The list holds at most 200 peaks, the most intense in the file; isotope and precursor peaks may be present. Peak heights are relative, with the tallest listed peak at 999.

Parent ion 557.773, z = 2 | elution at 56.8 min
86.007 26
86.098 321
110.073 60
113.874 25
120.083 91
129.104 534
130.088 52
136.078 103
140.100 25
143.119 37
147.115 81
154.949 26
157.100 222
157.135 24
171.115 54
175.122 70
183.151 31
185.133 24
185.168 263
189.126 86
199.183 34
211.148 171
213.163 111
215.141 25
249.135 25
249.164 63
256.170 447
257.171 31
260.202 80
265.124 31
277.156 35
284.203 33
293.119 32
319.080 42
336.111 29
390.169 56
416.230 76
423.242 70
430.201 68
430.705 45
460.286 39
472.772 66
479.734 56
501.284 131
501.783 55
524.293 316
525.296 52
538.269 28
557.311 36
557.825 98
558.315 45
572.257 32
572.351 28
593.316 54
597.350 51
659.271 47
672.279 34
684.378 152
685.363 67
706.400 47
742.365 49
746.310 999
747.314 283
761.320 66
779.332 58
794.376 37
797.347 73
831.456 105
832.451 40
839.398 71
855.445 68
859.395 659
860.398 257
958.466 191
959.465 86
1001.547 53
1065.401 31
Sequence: GVVLC[Cysteinyl]TFTR (90%)
Mods: cysteinylation on C5 | Elemental formula: C47H79N13O14S2 | Cleavages seen: 7 of 8 | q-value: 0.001 | Measured neutral mass: 1113.531 Da | Order not shown by the fragments: G1-V2
Assignments: 86.098 -> imm L/I, 120.083 -> imm F, 129.104 -> a2, 157.100 -> b2, 175.122 -> y1, 185.168 -> int. VL-CO, 213.163 -> int. VL, 256.170 -> b3, 257.171 -> b3 M+1, 336.111 -> int. LC[Cysteinyl], 423.242 -> y3, 430.201 -> y6^2+, 430.705 -> y6^2+ M+1, 479.734 -> y7^2+, 524.293 -> y4, 525.296 -> y4 M+1, 746.310 -> y5, 747.314 -> y5 M+1, 839.398 -> b7, 859.395 -> y6, 860.398 -> y6 M+1, 958.466 -> y7, 959.465 -> y7 M+1

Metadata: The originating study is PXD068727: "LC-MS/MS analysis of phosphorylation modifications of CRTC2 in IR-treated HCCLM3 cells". The sample was obtained from Homo sapiens. Recorded for this sample: strain: HCCLM3; material: cells; treatment: ionizing irradiation; extract: CRTC2 pull-down, tryptic digest. Enzyme used for proteolysis: trypsin. Measured on Orbitrap Eclipse (HCD).